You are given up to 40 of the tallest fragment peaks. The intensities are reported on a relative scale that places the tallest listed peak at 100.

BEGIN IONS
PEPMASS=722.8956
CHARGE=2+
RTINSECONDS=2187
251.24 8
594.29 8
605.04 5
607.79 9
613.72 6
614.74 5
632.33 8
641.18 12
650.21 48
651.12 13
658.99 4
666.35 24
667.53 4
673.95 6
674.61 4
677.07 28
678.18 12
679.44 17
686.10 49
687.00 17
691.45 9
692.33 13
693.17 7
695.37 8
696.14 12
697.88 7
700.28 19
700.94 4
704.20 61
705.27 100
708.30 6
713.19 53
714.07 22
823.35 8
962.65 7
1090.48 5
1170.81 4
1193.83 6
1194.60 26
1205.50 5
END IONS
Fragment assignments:
1194.60 y11
666.35 y12^2 +H
251.24 b2 +LH
962.65 b9
1090.48 b10 +Q
1205.50 b11 +D
691.45 y6-18
692.33 y6-17
708.30 a7
693.17 y6-17 iso1
Best hit: LHGTAQQLLQDSK[+6.0201] [0.65]; none of these [0.35]
Precursor neutral mass: 1443.777 Da

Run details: The sample analysed here came from Mus musculus. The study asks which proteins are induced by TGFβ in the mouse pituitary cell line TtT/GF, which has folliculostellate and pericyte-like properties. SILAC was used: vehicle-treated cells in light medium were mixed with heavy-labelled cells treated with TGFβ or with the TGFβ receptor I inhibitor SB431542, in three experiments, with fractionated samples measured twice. Recorded for this sample: strain: TtT/GF; material: cultured cells; silac mix: vehicle (light) and SB431542 TGFβ receptor I inhibitor (heavy); fraction: fraction 14. Proteolytic enzyme: trypsin. Recorded on LTQ Orbitrap. The fragment scans are low resolution (about ±0.5 m/z).